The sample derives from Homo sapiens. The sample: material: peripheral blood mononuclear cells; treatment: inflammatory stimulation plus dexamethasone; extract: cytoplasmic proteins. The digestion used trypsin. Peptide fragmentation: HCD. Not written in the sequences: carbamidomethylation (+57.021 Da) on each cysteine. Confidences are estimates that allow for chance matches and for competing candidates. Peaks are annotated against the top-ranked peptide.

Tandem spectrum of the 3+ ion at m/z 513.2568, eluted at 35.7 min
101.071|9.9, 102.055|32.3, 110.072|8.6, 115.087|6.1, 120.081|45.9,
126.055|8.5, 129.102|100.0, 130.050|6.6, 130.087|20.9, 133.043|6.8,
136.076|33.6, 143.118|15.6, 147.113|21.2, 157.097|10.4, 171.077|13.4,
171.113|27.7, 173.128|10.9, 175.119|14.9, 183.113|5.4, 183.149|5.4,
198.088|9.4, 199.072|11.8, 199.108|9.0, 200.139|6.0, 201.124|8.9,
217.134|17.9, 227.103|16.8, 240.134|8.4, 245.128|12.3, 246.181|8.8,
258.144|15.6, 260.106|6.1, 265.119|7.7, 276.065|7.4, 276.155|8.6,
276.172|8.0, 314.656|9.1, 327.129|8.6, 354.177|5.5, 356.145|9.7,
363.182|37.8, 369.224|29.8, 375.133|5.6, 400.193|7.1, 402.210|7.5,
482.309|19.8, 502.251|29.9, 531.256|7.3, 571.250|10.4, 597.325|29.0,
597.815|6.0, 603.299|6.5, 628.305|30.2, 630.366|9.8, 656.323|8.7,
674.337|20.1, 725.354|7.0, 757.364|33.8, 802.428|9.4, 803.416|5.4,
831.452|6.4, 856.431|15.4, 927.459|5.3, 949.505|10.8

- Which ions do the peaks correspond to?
  147.113: y1 +K | 276.155: y2 +E | 502.251: y4 +PE | 603.299: y5 +T | 674.337: y6 +A | 802.428: y7 +K | 949.505: y8 +F | 129.102: y1-H2O | 130.087: y1-NH3 | 258.144: y2-H2O | 656.323: y6-H2O | 198.088: b2-H2O | 199.072: b2-NH3 | 327.129: b3-H2O | 571.250: b5-H2O | 101.071: a1 | 356.145: int PEE | 102.055: immonium E | 120.081: immonium F

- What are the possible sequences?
    QSEPFFKATPEEK [high, 99%]

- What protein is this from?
  Glucose-6-phosphate 1-dehydrogenase (G6PD, P11413), residues 83 to 95.

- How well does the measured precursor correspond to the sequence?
  Expected m/z 513.2560; deviation +1.7 ppm.

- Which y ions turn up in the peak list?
  y1, y2, y4, y5, y6, y7 and y8.

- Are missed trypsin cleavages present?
  Cleavage did not occur after K7; the total is 1.